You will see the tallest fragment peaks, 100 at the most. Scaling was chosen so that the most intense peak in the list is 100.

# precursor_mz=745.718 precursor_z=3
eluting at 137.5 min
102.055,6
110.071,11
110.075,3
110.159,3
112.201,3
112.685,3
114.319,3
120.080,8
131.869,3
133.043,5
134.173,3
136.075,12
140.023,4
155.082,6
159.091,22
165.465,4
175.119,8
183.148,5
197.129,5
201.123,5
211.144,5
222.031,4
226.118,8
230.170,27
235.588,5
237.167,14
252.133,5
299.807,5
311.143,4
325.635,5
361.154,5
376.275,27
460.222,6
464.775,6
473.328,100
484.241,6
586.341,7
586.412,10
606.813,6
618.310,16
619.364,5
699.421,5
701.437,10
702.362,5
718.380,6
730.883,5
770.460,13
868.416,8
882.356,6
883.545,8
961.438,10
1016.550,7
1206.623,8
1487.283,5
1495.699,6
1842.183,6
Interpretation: VTC[Carbamidomethyl]VYDPLGTIGEEDLPK[TMT6plex] [high, 90%]
Modified residues: carbamidomethylation on C3 and a TMT 6/10/11-plex tag on K18; Molecular formula: C96[13C]4H160N21[15N]O33S; Monoisotopic mass: 2234.1343 Da; Bond coverage: 8 of 17; Protein: Olfactomedin-like domain-containing protein (OLFML1, A0ABI7ZG61); Species: Felis catus; Neutral mass: 2234.132 Da; Stretches of unproven order: V1-T2, Y5-I11, G12-E14
Fragment annotation:
| m/z | ion |
|---|---|
| 102.06 | Imm-E |
| 133.04 | Imm-C(cam) |
| 136.08 | Imm-Y |
| 201.12 | b2 |
| 230.17 | intact tag |
| 237.17 | y2^2 |
| 361.15 | b3 |
| 376.28 | y1 |
| 460.22 | b4 |
| 473.33 | y2 |
| 586.41 | y3 |
| 701.44 | y4 |
| 1016.55 | y7 |

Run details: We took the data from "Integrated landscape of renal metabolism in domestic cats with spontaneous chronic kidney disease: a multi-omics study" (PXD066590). organism=Felis catus. Proteolytic enzyme: trypsin. Analysis was carried out on Orbitrap Fusion Lumos.